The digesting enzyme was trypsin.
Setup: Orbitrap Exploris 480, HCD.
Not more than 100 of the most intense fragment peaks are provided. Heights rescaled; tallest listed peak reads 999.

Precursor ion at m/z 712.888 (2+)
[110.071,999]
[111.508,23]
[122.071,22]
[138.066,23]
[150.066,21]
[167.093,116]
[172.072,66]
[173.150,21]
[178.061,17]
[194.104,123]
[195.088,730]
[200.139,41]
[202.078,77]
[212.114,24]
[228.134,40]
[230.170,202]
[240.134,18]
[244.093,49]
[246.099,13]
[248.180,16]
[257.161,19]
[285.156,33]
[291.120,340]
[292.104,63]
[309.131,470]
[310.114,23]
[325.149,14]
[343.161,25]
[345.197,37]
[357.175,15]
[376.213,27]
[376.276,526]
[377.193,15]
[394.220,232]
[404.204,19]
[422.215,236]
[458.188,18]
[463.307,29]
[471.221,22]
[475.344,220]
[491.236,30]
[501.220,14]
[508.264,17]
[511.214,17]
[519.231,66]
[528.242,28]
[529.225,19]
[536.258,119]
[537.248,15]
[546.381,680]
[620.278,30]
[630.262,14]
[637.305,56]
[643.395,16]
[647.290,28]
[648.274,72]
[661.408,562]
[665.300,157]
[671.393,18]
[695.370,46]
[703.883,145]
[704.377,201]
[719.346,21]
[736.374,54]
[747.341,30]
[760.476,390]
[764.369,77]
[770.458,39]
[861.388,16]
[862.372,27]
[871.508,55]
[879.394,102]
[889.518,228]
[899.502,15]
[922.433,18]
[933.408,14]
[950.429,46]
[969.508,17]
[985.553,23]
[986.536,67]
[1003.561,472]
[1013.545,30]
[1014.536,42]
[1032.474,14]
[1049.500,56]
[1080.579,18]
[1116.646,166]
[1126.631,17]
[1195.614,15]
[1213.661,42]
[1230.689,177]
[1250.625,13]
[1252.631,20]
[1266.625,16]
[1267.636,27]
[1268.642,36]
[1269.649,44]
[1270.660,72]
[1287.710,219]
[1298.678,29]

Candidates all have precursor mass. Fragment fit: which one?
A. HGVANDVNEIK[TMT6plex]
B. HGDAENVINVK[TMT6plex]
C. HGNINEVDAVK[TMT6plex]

Choice C, HGNINEVDAVK[TMT6plex].

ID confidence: 0.99
Fragment annotation: 110.071 -> imm(H), 167.093 -> a2, 172.072 -> internal-GN, 195.088 -> b2, 200.139 -> internal-NI-CO, 228.134 -> internal-NI, 230.170 -> tag ion, 244.093 -> internal-NE, 285.156 -> internal-GNI, 291.120 -> b3-H2O, 292.104 -> b3-NH3, 309.131 -> b3, 325.149 -> internal-NEV-H2O, 343.161 -> internal-NEV, 357.175 -> internal-INE, 376.276 -> y1, 394.220 -> a4, 404.204 -> b4-H2O, 422.215 -> b4, 458.188 -> internal-NEVD, 471.221 -> internal-NINE, 475.344 -> y2, 508.264 -> a5, 519.231 -> b5-NH3, 536.258 -> b5, 546.381 -> y3, 637.305 -> a6, 643.395 -> y4-H2O, 647.290 -> b6-H2O, 648.274 -> b6-NH3, 661.408 -> y4, 665.300 -> b6, 703.883 -> p-H2O^2+, 704.377 -> p-NH3^2+, 736.374 -> a7, 747.341 -> b7-NH3, 760.476 -> y5, 764.369 -> b7, 861.388 -> b8-H2O, 862.372 -> b8-NH3, 871.508 -> y6-H2O, 879.394 -> b8, 889.518 -> y6, 922.433 -> a9, 933.408 -> b9-NH3, 950.429 -> b9, 985.553 -> y7-H2O, 986.536 -> y7-NH3, 1003.561 -> y7, 1032.474 -> b10-NH3, 1049.500 -> b10, 1116.646 -> y8, 1213.661 -> y9-NH3, 1230.689 -> y9, 1287.710 -> y10